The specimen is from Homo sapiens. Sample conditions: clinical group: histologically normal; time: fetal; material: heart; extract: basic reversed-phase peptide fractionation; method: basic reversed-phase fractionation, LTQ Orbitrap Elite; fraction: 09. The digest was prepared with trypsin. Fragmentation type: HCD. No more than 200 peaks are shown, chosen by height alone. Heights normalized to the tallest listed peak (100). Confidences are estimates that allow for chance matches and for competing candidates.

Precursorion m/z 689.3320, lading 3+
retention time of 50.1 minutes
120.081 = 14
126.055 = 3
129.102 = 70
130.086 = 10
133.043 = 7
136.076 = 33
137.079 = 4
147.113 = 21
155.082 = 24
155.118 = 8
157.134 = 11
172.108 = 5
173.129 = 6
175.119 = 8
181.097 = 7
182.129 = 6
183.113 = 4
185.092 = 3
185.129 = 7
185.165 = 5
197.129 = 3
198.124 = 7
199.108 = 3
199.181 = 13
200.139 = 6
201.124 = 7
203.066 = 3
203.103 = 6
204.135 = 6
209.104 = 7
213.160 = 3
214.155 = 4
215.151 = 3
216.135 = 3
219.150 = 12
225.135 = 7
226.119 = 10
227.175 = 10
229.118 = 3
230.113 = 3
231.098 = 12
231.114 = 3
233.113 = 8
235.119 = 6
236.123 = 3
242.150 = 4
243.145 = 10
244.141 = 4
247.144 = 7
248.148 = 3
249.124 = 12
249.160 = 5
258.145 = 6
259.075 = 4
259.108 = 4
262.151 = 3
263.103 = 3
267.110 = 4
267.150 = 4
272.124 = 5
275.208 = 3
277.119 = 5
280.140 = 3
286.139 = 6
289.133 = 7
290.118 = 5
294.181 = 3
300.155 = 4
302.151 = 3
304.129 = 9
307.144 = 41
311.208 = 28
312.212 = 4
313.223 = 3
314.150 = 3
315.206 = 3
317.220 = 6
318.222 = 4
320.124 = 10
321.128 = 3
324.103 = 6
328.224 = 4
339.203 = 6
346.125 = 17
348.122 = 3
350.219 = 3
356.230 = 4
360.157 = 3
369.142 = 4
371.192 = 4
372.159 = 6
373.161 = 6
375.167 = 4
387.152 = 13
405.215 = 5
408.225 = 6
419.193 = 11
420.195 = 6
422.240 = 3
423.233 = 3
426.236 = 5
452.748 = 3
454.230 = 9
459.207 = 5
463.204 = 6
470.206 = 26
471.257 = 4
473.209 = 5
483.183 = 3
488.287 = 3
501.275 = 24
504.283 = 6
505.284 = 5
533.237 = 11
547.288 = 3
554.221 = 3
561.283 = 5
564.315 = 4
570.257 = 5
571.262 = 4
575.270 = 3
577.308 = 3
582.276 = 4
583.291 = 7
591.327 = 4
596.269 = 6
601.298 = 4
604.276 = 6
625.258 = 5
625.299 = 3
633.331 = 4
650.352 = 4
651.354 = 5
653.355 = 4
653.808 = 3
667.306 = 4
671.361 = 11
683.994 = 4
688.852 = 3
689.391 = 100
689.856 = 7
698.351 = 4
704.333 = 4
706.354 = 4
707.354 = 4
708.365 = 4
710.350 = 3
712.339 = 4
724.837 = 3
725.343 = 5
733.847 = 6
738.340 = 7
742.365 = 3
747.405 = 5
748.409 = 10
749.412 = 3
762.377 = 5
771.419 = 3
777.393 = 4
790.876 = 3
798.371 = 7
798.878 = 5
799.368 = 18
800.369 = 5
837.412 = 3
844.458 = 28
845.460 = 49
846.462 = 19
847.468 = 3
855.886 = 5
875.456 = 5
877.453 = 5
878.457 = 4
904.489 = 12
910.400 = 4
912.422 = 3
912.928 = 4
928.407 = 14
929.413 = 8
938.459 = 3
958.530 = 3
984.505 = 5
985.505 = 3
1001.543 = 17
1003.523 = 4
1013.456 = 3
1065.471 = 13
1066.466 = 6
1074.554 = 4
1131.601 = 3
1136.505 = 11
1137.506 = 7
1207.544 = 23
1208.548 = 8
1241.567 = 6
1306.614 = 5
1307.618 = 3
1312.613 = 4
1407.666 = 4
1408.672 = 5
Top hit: [Carbamyl]-KALDSTTVAAHESEIYC[Carbamidomethyl]K (prob. 99%)
Modifications: carbamylation on the N-terminus and carbamidomethylation on C17
Elemental formula: C87H140N24O32S
Error: -2.2 ppm
Explained intensity: 35%
From protein: Cysteine and glycine-rich protein 3 (CSRP3, P50461)
Species: Homo sapiens
Residues whose order the peaks leave open: S5-T6
Annotation: 129.102 y1-18, 307.144 y2, 136.076 imm Y, 470.206 y3, 1207.544 y10, 147.113 y1, 799.368 y6, 346.125 int. ESE, 928.407 y7, 1065.471 y8, 533.237 y8(2+), 1136.505 y9, 243.145 b2, 226.119 b2-17, 130.086 y1-17, 454.230 b4-17, 929.413 y7 13C, 1208.548 y10 13C, 798.371 y14(2+), 1137.506 y9 13C, 133.043 imm C(cam), 225.135 b2-18, 583.291 y4, 289.133 y2-18, 604.276 y10(2+), 733.847 b14-17(2+), 339.203 b3-17, 1066.466 y8 13C, 800.369 y6 13C, 459.207 int. ESEI, 290.118 y2-17, 172.108 b1, 561.283 b11-17(2+), 798.878 y14(2+) 13C, 984.505 b10-17, 855.886 y15(2+), 1306.614 y11, 1408.672 y12 13C, 242.150 int. VAA, 712.339 y5, 300.155 int. ALD, 1407.666 y12, 356.230 b3, 471.257 b4, 704.333 y12(2+), 137.079 imm Y 13C, 910.400 y7-18, 912.928 y16(2+) 13C, 985.505 b10-17 13C, 742.365 b14(2+), 1307.618 y11 13C, 912.422 y16(2+), 280.140 int. AAH, 653.808 y11(2+), 215.151 a2, 483.183 int. HESE